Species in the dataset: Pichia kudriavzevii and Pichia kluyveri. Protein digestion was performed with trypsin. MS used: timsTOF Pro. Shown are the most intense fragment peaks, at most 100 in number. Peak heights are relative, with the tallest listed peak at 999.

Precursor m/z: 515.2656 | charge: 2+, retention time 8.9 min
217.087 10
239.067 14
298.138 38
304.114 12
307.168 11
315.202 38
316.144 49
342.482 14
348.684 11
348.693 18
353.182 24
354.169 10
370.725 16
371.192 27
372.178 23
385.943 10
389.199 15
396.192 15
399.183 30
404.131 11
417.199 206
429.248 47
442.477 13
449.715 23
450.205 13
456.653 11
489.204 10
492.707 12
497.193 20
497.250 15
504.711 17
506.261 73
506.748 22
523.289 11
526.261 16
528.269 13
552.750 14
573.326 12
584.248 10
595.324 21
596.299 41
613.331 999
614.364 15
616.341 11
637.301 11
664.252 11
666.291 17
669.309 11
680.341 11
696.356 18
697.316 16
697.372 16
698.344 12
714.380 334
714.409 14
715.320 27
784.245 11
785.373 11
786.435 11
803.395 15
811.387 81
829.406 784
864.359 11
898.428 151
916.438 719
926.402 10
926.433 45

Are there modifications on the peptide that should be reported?
No, there is none to report.

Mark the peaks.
[(315.202, "y3"), (429.248, "y4"), (613.331, "y6"), (307.168, "y6++"), (714.380, "y7"), (829.406, "y8"), (916.438, "y9"), (417.199, "b4"), (715.320, "b7"), (595.324, "y6-H2O"), (596.299, "y6-NH3"), (348.684, "y7-H2O++"), (811.387, "y8-H2O"), (898.428, "y9-H2O"), (449.715, "y9-H2O++"), (450.205, "y9-NH3++"), (298.138, "b3-H2O"), (399.183, "b4-H2O"), (697.316, "b7-H2O"), (506.261, "parent-H2O++"), (506.748, "parent-NH3++"), (304.114, "int. SDT")]

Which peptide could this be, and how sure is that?
LSDTPSNPAK, probability 99%

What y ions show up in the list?
y3, y4, y6, y7, y8 and y9.

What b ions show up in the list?
b4 and b7.

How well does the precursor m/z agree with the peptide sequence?
The calculated m/z equals 515.2642; accordingly, the error equals +2.7 ppm.

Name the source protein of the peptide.
Uncharacterized protein (DAPK24_017530, A0AAV5R2K4, Pichia kluyveri), residues 60 to 69.